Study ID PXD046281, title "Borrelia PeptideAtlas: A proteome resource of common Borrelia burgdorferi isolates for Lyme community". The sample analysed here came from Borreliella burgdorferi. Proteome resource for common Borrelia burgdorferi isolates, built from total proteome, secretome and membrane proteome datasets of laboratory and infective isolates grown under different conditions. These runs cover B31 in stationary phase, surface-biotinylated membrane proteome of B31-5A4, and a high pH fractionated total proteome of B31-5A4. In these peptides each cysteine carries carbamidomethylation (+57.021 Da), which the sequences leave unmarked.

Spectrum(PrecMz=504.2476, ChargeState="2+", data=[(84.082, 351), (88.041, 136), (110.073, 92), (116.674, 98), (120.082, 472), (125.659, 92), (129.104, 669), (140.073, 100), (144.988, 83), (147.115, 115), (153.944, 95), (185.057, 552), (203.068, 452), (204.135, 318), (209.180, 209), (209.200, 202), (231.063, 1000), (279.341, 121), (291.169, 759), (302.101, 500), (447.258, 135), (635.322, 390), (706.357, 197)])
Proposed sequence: not identified